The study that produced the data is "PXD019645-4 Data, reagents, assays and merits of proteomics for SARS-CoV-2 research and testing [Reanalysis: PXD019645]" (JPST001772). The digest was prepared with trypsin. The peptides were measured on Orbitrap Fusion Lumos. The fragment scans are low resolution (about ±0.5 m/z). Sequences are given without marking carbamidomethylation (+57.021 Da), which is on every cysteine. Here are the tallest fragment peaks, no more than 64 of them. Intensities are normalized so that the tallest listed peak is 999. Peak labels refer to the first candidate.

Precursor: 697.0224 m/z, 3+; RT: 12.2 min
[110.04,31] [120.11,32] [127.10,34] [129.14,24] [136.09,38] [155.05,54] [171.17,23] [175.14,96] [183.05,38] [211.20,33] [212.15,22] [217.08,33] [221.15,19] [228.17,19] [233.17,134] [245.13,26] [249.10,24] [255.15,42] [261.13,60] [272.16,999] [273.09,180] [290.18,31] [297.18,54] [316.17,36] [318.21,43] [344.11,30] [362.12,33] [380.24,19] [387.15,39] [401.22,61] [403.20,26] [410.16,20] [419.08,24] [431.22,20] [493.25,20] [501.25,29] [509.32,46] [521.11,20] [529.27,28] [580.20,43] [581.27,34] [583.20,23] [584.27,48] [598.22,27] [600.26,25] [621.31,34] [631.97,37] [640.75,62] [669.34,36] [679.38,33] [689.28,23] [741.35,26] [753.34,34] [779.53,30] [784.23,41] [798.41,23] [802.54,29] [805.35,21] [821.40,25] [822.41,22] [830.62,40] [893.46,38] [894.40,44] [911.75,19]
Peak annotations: {"imm H": 110.04, "imm F": 120.11, "imm Y": 136.09, "b2+": 171.17, "y1+": 175.14, "y2+": 272.16, "y3+": 387.15, "b4+": 431.22, "b6+": 679.38, "y13++": 779.53, "y7+": 805.35}
Peptide: IGPYTFVQQHLM(ox)IGTDPR
P(correct): 0.99
Alternative assignments: none found
Elemental formula: C94H145N25O27S; Theoretical neutral mass: 2088.0462 Da; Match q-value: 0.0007